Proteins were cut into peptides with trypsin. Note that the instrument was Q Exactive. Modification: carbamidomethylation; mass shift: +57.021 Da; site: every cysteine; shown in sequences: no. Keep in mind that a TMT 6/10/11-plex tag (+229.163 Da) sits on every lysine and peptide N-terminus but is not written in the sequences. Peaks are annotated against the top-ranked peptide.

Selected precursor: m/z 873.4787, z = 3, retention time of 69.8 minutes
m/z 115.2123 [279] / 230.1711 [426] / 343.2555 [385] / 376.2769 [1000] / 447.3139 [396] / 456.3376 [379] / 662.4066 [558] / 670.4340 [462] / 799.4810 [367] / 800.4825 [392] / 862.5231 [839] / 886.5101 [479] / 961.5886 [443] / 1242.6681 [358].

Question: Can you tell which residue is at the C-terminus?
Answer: The residue is lysine (K).

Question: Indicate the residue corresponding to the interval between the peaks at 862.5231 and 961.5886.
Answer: The match is valine (V): gap 99.0655, residue mass 99.0684.

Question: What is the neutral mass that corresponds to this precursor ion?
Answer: 2617.414 Da, found by subtracting 1.00728 from the m/z and multiplying the difference by 3.

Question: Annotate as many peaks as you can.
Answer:
y1 +K: 376.28
y2 +A: 447.31
y4 +SQ: 662.41
y6 +SL: 862.52
y7 +V: 961.59
b1 +L: 343.26
b2 +I: 456.34
b4 +VD: 670.43
b5 +E: 799.48
b6 +S: 886.51
b9 +INE: 1242.67
cleaved tag: 230.17

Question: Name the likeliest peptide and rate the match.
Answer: LIVDESINEDNSVVSLSQAK, 99%

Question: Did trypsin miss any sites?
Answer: None present.

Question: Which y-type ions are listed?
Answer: y1, y2, y4, y6 and y7.

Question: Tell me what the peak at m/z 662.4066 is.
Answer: The ion at m/z 662.4066 is y4, corresponding to the last 4 residues (SQAK), charge 1+.

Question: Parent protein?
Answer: Transitional endoplasmic reticulum ATPase (vcp, Q7ZU99), residues 26 to 45.